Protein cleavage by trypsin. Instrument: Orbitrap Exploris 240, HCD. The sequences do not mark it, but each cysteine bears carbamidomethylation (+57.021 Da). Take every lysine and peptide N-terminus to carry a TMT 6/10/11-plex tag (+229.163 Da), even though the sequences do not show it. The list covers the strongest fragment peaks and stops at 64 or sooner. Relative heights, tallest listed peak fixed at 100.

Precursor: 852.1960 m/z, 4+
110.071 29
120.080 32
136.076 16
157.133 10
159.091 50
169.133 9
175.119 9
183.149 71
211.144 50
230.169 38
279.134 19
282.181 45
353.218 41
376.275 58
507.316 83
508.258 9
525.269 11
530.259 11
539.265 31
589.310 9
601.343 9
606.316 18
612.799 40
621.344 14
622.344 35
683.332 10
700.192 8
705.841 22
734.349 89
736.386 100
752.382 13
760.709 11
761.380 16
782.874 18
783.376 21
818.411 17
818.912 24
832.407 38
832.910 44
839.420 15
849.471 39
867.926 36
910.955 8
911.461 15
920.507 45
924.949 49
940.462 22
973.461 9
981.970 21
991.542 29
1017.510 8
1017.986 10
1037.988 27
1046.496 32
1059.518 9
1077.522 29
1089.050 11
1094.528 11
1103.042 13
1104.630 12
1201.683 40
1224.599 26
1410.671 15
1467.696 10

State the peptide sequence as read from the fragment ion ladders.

For precursor m/z 852.1960 and charge 4+: neutral mass 3404.755 Da.

Take water plus a proton (19.018) as the start and read the y series from the C-terminus:
y1 376.275: +357.257 = K(+229.16)
y2 507.316: +131.041 = M
y3 622.344: +115.028 = D
y4 736.386: +114.042 = N
y5 849.471: +113.085 = L/I
y6 920.507: +71.036 = A
y7 991.542: +71.035 = A
y8 1104.630: +113.088 = L/I
y9 1201.683: +97.053 = P
Beyond the last y ion, up to the whole peptide (MH+): 2204.08 = a gap of unknown composition

The b-ion series, read from the N-terminus, with a start of 1.007 (one proton):
b2 508.258: +507.251 = perhaps D + Y, or M + M(+15.99), after taking off the terminal +229.16 (order unknown)
b3 621.344: +113.086 = L/I
b4 752.382: +131.038 = M
b5 839.420: +87.038 = S
b6 940.462: +101.042 = T
b7 1077.522: +137.060 = H
b8 1224.599: +147.077 = F
b9 1410.671: +186.072 = W
b10 1467.696: +57.025 = G

The complement of y 1201.683 lies 737.39 from b 1467.696: a gap of unknown composition

These singly charged ions give only part of the sequence: <gap 507.251>LMSTHFWG<gap 737.39>PLAALNDMK. Mass does not tell L from I, so L stands for either.

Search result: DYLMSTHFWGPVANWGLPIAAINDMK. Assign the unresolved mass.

- (tmt)-DY: calculated 507.253, observed 507.251
- PVANWGL: calculated 737.386, observed 737.39
Peptide mass: 3404.746 Da (calculated).

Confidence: 0.99
Peaks accounted for:
  110.071 immonium H
  120.080 immonium F
  136.076 immonium Y
  159.091 immonium W
  183.149 int LP-CO
  211.144 int LP
  230.169 cleaved tag
  282.181 int PIA
  353.218 int PIAA
  376.275 y1
  507.316 y2
  508.258 b2
  530.259 b7-H2O++
  539.265 b7++
  601.343 y9++
  612.799 b8++
  621.344 b3
  622.344 y3
  705.841 b9++
  734.349 b10++
  736.386 y4
  752.382 b4
  782.874 b11++
  783.376 b11++ isotope
  832.407 b12++
  832.910 b12++ isotope
  839.420 b5
  849.471 y5
  867.926 b13++
  920.507 y6
  924.949 b14++
  940.462 b6
  991.542 y7
  1017.986 b15++
  1037.988 b16-NH3++
  1046.496 b16++
  1059.518 b7-H2O
  1077.522 b7
  1094.528 b17-NH3++
  1103.042 b17++
  1104.630 y8
  1201.683 y9
  1224.599 b8
  1410.671 b9
  1467.696 b10